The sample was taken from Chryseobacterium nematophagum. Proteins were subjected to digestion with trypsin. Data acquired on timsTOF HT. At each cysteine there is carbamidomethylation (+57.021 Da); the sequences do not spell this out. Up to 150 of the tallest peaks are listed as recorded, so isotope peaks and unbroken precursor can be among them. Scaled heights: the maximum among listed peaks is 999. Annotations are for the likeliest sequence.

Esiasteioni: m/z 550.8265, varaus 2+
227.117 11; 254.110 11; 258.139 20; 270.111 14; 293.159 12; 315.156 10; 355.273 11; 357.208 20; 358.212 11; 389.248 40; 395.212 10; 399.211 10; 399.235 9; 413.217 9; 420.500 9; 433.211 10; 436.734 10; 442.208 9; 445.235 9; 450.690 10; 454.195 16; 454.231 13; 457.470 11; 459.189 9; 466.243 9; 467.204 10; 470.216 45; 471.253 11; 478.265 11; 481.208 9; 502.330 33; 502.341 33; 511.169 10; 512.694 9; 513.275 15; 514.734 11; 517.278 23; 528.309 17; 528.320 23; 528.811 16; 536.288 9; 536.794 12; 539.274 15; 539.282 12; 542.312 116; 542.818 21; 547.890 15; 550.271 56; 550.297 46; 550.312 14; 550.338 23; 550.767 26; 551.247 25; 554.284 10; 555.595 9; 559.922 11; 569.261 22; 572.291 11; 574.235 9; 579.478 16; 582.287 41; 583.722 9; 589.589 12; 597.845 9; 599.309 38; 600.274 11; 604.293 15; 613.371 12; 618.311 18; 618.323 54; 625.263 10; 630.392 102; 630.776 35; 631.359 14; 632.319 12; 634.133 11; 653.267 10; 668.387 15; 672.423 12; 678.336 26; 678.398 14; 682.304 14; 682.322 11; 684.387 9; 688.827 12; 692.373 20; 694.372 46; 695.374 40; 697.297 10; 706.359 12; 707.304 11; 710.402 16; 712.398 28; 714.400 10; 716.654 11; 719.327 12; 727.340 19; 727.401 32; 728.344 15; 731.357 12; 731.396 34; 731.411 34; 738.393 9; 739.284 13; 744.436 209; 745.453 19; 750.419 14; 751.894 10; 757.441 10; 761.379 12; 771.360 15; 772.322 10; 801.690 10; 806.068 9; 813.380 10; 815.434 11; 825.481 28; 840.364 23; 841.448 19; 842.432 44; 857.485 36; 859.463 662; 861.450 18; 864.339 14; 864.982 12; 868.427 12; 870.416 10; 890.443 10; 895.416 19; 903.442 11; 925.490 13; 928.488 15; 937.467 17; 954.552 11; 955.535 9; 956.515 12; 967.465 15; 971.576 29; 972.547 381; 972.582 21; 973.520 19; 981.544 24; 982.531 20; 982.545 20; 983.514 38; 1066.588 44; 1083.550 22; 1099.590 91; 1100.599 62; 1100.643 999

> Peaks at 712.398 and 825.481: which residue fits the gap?
Peak-to-peak difference 113.083; matches leucine or isoleucine (L/I), residue mass 113.084.

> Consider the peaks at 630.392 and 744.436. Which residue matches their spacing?
Gap 114.044: asparagine (N), residue mass 114.043.

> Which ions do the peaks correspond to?
y3 +ITR: 389.248
y4 +I: 502.330
y5 +Q: 630.392
y6 +N: 744.436
y7 +D: 859.463
y8 +I: 972.547
b3 +KID: 357.208
b4 +N: 471.253
b5 +Q: 599.309
b6 +I: 712.398
b7 +I: 825.481
y5-NH3: 613.371
y6-NH3: 727.401
y7-H2O: 841.448
y7-NH3: 842.432
y8-NH3++: 478.265
b4-NH3: 454.231
b5-NH3: 582.287
prec-NH3++: 542.312
prec: 1100.643
b3 isotope: 358.212
prec-NH3++ isotope: 542.818

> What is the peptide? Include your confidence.
KIDNQIITR (0.99)